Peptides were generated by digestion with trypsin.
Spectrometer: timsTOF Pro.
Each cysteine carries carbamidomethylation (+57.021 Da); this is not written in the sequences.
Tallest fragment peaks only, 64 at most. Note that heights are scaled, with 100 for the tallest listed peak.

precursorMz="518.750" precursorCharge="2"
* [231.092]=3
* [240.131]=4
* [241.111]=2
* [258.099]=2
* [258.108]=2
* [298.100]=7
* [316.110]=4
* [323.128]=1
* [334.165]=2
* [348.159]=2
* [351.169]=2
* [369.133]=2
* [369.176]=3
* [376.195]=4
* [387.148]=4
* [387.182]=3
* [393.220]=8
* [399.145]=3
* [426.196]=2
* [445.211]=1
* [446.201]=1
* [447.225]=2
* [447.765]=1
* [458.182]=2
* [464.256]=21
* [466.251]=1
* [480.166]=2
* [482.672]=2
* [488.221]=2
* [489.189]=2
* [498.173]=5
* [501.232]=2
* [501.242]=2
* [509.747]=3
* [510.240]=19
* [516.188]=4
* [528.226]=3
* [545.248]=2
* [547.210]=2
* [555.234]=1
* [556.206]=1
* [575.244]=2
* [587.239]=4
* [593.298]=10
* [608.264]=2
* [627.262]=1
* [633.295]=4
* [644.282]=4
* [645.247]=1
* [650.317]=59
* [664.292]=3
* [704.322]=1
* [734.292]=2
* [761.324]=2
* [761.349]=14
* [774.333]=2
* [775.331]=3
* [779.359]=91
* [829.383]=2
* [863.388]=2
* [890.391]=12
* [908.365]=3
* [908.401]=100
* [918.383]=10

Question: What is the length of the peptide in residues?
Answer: Number of residues: 9.

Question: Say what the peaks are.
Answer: y3 at 393.220, y4 at 464.256, y5 at 593.298, y6 at 650.317, y7 at 779.359, y8 at 908.401, b3 at 387.182, b6 at 644.282, y3-NH3 at 376.195, y4-NH3 at 447.225, y6-NH3 at 633.295, y7-H2O at 761.349, y8-H2O at 890.391, b2-H2O at 240.131, b3-H2O at 369.176, b4-H2O at 426.196, b5-H2O at 555.234, parent-H2O^2 at 509.747, parent-NH3^2 at 510.240, int GEA at 258.108, int EEG-H2O at 298.100, int EEG at 316.110, int EGEA at 387.148

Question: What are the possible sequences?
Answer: KEEGEAFAR
How sure: 0.99

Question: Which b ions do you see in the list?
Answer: b3 and b6.

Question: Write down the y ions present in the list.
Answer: y3, y4, y5, y6, y7 and y8.

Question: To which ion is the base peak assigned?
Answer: The peak at m/z 908.401 is y8: the last 8 residues (EEGEAFAR), charge 1+.